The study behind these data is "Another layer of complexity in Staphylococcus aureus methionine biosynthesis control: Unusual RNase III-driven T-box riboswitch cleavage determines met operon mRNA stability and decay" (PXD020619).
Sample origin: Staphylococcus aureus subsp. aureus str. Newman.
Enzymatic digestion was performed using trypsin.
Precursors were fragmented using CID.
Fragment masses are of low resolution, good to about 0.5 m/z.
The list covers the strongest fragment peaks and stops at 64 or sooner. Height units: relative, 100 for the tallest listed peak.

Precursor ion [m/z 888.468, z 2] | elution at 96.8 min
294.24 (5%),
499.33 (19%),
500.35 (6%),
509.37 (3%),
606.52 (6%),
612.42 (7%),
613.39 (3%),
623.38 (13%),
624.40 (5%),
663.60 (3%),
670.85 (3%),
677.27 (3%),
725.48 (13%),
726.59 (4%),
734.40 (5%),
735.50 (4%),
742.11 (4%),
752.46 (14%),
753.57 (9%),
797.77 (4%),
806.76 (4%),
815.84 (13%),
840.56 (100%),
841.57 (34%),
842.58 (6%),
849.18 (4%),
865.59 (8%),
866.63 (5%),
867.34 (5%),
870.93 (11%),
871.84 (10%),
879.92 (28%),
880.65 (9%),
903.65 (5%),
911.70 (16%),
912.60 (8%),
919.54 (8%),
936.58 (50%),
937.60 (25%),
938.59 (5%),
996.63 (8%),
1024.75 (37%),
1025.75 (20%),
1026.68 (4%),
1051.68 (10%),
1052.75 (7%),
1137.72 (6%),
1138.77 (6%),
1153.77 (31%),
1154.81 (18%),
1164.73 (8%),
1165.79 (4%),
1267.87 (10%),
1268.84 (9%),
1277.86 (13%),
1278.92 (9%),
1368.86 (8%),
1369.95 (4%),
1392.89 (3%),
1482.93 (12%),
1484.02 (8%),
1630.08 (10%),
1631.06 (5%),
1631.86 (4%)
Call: VRQDILDAIENTNFK (confident)
Matched intensity: 85% | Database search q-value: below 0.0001 | Organism: Staphylococcus aureus | Observed mass: 1774.921 Da | Order not shown by the fragments: V1-Q3
Interpreted peaks: 840.56: b7; 936.58: y8; 1024.75: b9; 841.57: b7 M+1; 1153.77: b10; 879.92: parent-H2O^2+; 937.60: y8 M+1; 1025.75: b9 M+1; 499.33: b4; 1154.81: b10 M+1; 911.70: b8; 752.46: y6; 1277.86: y11; 725.48: b6; 623.38: y5; 815.84: b14^2+; 1482.93: b13; 1051.68: y9; 1630.08: b14; 1267.87: b11; 1278.92: y11 M+1; 1268.84: b11 M+1; 919.54: y8-NH3; 1164.73: y10; 912.60: b8 M+1; 1484.02: b13 M+1; 865.59: y7; 1368.86: b12; 996.63: a9; 612.42: b5; 1052.75: y9 M+1; 500.35: b4 M+1; 606.52: y5-NH3; 866.63: y7 M+1; 1631.06: b14 M+1; 294.24: y2; 624.40: y5 M+1; 734.40: y6-H2O; 1369.95: b12 M+1; 726.59: b6 M+1; 1165.79: y10 M+1; 509.37: y4; 613.39: b5 M+1; 1392.89: y12